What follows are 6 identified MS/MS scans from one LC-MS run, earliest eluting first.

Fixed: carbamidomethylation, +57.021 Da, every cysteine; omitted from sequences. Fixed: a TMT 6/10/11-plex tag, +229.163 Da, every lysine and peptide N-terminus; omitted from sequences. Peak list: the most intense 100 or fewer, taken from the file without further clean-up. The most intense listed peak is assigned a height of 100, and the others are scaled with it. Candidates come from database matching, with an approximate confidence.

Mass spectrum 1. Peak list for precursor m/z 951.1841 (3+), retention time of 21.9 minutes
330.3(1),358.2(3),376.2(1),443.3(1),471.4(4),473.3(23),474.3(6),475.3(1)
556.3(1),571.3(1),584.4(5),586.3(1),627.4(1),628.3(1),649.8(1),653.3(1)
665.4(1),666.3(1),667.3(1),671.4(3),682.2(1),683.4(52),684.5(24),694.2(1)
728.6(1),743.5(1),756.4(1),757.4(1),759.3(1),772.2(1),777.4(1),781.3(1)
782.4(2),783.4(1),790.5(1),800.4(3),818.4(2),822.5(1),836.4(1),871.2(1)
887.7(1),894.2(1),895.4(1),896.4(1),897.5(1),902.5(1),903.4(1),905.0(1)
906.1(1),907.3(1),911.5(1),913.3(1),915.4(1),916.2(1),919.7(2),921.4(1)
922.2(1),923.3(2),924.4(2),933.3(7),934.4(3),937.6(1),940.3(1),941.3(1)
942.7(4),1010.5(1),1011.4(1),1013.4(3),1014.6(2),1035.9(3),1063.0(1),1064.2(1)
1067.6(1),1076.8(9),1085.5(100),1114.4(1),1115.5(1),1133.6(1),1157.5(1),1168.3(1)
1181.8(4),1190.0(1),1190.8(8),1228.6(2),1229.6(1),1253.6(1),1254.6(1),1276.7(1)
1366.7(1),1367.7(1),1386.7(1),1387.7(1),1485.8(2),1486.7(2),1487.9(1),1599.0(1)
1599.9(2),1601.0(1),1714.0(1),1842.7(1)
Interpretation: NANVQDAATNSAVLNENNVPLPK - fairly confident, 90%
Chemical formula: C116[13C]8H205N33[15N]2O41
Precursor mass error: +2.2 ppm
Labelled peaks:
358.2 y1-H2O
473.3 y2
474.3 y2+i
683.4 y4
684.5 y4+i
782.4 y5
800.4 b14^2
924.4 b7-H2O
1013.4 b8
1014.6 b8+i
1035.9 b18^2
1076.8 b19-NH3^2
1085.5 b19^2
1485.8 b13
1486.7 b13+i

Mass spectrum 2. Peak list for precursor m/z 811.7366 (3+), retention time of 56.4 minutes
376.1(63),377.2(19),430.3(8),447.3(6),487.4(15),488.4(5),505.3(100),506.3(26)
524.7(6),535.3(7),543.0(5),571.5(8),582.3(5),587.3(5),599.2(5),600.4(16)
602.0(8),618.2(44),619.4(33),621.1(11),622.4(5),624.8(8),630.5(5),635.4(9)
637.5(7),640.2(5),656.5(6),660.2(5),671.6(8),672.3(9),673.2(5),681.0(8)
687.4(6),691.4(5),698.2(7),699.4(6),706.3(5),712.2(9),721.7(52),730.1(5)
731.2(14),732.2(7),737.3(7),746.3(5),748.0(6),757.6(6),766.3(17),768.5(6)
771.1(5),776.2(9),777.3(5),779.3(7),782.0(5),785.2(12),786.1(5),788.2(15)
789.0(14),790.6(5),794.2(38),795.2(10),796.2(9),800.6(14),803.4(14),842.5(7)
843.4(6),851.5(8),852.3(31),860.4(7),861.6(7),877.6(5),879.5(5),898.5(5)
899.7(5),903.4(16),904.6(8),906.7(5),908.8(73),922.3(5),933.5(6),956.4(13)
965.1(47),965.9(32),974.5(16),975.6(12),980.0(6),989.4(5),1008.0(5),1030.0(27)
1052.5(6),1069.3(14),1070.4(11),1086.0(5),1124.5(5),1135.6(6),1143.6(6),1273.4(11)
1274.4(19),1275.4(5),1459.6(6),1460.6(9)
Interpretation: DSDMEDFGFSVADGLLEK - confident, 99%
Chemical formula: C101[13C]8H167N21[15N]2O37S
Precursor mass error: +2.3 ppm
Labelled peaks:
376.1 y1
377.2 y1+i
505.3 y2
506.3 y2+i
618.2 y3
660.2 b4-H2O
681.0 b10^2
731.2 y4
732.2 y4+i
766.3 b12^2
788.2 y5
852.3 b14^2
903.4 y6
908.8 b15^2
922.3 b6
965.1 b16^2
974.5 y7
975.6 y7+i
1069.3 b7
1070.4 b7+i
1273.4 b9
1459.6 b11

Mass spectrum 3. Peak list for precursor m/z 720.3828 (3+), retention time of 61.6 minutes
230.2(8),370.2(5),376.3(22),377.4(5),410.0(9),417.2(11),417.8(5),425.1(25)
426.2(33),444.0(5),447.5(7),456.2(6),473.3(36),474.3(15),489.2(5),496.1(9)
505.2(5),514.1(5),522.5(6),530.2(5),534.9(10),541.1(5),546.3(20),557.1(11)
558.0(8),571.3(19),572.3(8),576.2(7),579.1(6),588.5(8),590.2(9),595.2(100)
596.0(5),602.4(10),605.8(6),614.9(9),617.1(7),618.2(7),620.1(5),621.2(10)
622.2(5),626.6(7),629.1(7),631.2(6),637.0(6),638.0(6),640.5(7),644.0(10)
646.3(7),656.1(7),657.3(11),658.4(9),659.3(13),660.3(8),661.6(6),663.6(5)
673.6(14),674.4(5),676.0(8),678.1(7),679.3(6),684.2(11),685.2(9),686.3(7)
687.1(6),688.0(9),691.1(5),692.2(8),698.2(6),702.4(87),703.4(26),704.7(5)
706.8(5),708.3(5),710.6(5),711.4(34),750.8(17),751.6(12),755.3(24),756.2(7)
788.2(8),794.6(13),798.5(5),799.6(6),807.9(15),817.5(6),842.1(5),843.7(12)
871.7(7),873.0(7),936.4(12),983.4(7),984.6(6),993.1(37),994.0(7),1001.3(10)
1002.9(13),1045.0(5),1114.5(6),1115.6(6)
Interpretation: LLALDPMMEQEIEEIR - confident, 99%
Chemical formula: C91[13C]4H160N21[15N]O30S2
Precursor mass error: +2.3 ppm
Labelled peaks:
417.2 y3
456.2 b2
546.3 y4
640.5 b4
659.3 y5
702.4 y11^2
750.8 b11^2
755.3 b5
756.2 b5+i
788.2 y6
807.9 y13-H2O^2 or b12^2
936.4 b14^2
983.4 b7
993.1 b15^2
1114.5 b8

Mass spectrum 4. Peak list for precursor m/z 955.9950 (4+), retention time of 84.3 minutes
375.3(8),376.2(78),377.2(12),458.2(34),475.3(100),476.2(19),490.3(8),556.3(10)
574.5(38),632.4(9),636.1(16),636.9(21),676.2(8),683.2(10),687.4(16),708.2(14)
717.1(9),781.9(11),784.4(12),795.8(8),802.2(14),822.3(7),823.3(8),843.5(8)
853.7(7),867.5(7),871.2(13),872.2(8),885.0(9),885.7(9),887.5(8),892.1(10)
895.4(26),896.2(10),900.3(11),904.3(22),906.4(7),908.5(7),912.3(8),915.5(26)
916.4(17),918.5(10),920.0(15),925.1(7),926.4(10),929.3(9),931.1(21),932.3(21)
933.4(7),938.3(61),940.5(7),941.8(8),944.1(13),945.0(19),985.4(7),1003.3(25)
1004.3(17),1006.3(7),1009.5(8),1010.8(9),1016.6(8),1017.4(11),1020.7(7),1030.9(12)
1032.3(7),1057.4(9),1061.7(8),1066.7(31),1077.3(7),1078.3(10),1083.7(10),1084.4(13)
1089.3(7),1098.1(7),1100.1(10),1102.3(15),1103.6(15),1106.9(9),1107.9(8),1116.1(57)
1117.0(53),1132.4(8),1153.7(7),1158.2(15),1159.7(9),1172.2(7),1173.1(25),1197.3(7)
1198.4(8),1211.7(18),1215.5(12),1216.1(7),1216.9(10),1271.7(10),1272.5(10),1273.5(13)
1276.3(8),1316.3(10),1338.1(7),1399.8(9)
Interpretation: DLPQTMDQIQDQFNDLVISDGSSLEDLVVK - confident, 99%
Chemical formula: C160[13C]8H272N38[15N]2O58S
Precursor mass error: +0.4 ppm
Labelled peaks:
376.2 y1
377.2 y1+i
458.2 b2
475.3 y2
476.2 y2+i
574.5 y3
687.4 y4
784.4 b5
795.8 y13^2
915.5 b6
916.4 b6+i
1016.6 y17^2
1057.4 b16-H2O^2
1066.7 b16^2
1116.1 b17^2
1211.7 y20^2
1216.1 b19^2
1271.7 b9
1272.5 b9+i
1273.5 b20^2

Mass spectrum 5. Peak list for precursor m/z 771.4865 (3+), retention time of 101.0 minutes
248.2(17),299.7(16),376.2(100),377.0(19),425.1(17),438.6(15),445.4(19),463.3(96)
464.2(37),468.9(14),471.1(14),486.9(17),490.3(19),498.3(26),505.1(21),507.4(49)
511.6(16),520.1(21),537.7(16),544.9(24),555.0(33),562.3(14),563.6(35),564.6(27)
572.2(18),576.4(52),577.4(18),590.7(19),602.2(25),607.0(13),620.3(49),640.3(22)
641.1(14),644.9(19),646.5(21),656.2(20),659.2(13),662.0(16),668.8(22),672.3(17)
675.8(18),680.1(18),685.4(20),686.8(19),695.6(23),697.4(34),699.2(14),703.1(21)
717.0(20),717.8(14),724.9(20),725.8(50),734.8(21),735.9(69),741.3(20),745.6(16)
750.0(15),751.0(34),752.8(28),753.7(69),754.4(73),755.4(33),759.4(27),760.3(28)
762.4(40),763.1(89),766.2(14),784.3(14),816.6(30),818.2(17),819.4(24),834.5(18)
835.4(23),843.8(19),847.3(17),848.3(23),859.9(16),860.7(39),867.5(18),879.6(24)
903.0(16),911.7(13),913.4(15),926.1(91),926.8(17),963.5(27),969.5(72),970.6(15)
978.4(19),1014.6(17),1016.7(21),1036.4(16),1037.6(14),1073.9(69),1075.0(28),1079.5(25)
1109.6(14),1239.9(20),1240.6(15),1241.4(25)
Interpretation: LIVPTIM[Oxidation]LLPLTWLSK - fairly confident, 90%
Chemical formula: C106[13C]8H192N20[15N]2O25S
Precursor mass error: +0.8 ppm
Labelled peaks:
376.2 y1
377.0 y1+i
463.3 y2
464.2 y2+i
555.0 b8-H2O^2
563.6 b8^2
576.4 y3
577.4 y3+i
620.3 b9^2
668.8 b10^2
725.8 b11^2
762.4 y4
879.6 y13^2
926.1 b14^2
969.5 b15^2

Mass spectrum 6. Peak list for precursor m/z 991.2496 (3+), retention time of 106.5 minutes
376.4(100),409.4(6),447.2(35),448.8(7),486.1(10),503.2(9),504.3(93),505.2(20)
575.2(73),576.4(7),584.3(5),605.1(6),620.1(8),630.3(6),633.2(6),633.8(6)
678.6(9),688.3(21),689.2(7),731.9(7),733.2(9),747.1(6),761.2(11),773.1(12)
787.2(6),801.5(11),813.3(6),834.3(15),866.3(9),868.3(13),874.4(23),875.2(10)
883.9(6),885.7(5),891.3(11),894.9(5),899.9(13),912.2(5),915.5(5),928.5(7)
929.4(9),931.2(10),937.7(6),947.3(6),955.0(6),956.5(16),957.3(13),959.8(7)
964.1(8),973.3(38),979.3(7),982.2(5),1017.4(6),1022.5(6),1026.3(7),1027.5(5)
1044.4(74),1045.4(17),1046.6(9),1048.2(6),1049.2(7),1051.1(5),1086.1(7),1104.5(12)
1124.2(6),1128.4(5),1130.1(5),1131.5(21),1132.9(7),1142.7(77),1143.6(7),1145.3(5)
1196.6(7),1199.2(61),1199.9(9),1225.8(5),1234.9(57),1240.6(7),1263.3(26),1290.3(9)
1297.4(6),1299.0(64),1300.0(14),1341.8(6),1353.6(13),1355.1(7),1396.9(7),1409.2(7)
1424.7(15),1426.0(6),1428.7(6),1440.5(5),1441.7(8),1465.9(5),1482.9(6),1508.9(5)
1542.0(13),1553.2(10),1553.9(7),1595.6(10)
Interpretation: GTLMELGISPIVTSGLIMQLLAGAK - confident, 99%
Chemical formula: C128[13C]8H237N29[15N]2O37S2
Precursor mass error: +0.1 ppm
Labelled peaks:
376.4 y1
447.2 y2
486.1 y3-H2O
504.3 y3
505.2 y3+i
575.2 y4
688.3 y5
689.2 y5+i
761.2 b5
801.5 y6
834.3 b15-H2O^2
874.4 b6
875.2 b6+i
899.9 b16^2
929.4 y7
956.5 b17^2
1044.4 b8
1045.4 b8+i
1086.1 b19^2
1131.5 b9
1142.7 b20^2
1199.2 b21^2
1234.9 b22^2
1263.3 b23^2
1299.0 b24^2
1341.8 b11
1542.0 b13

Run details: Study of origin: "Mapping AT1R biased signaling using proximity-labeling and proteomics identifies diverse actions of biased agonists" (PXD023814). Taxon: Homo sapiens. Experimental condition: material: cells (streptavidin-enriched proximity-labeled proteins); genotype: doxycycline-inducible AT1R-APEX overexpression; extract: biotin-streptavidin enrichment; method: TMT multiplexed labeling, Orbitrap. Protein digestion was performed with trypsin. The spectra were recorded with CID fragmentation. Low-resolution MS/MS; allow 0.5 m/z on fragment masses.